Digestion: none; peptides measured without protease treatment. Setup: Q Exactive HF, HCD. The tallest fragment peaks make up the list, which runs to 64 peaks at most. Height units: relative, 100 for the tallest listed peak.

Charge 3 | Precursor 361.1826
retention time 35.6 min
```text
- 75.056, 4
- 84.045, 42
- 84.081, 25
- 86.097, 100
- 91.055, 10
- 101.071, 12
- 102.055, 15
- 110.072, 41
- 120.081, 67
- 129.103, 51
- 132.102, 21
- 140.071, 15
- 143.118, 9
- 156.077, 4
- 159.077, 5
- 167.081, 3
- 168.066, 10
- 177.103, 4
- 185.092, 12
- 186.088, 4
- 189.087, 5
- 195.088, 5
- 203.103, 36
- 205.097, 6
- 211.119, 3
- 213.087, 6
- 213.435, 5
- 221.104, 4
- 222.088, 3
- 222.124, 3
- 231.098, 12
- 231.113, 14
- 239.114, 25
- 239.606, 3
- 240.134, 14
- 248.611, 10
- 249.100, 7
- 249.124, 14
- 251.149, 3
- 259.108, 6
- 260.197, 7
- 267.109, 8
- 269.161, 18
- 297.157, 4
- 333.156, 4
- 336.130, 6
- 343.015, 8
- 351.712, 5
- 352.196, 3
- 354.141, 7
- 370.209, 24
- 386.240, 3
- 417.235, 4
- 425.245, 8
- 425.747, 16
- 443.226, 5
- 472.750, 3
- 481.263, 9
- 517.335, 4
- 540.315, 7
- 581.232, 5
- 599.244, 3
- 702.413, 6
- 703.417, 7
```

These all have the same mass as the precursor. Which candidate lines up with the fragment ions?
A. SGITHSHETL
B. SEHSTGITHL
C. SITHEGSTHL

B, that is, SEHSTGITHL. A count of matched b and y ions gives 1 for A, 6 for B and 3 for C.

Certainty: high, 99%
Annotation: 132.102 y1, 269.161 y2, 370.209 y3, 540.315 y5, 354.141 b3, 599.244 b6, 251.149 y2-H2O, 352.196 y3-H2O, 336.130 b3-H2O, 581.232 b6-H2O, 189.087 a2, 84.045 E-H2O immonium, 86.097 L/I immonium, 102.055 E immonium, 110.072 H immonium